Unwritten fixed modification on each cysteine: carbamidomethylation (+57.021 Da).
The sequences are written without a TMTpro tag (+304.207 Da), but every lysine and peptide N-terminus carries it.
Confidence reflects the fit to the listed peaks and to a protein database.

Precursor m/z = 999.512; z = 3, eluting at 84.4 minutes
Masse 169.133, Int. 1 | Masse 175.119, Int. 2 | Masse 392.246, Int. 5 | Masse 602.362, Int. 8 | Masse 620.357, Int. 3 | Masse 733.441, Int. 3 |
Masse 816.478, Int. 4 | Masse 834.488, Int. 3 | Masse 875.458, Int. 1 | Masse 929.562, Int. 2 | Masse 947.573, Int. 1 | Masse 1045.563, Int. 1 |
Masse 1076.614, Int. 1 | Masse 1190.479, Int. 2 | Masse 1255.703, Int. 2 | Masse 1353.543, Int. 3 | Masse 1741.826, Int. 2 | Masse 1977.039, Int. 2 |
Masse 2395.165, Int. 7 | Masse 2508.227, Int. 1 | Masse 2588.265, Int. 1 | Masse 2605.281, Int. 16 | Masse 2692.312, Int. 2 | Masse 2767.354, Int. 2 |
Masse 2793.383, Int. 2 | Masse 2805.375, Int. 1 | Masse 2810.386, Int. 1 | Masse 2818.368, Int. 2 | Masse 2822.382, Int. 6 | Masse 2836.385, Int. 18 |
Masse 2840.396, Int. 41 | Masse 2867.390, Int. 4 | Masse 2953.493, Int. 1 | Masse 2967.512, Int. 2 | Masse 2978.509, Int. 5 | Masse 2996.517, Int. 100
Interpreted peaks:
175.119  y1
392.246  b1
602.362  y6
875.458  y9
1045.563  y11
1255.703  y13
1741.826  b18
2395.165  b25
2588.265  y30-NH3
2605.281  y30
2996.517  parent
Interpretation: SPGGSSGGEGALIGSGGSPLGLGTDIGGSIR and a sodium ion in place of a proton (+21.982 Da), position not fixed by the fragments
Confidence: 0.40
Other candidates: nothing close
Measured neutral mass: 2995.514 Da

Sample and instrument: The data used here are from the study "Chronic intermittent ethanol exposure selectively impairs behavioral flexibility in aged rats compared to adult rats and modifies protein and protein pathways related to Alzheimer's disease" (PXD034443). Taxonomy: Rattus norvegicus. Recorded for this sample: material: hippocampus; time: young adult (8 weeks old at start); tmt mix: ethanol gavage and water gavage rats; fraction: 24. Proteolytic enzyme: trypsin. The mass spectrometer was Q Exactive HF.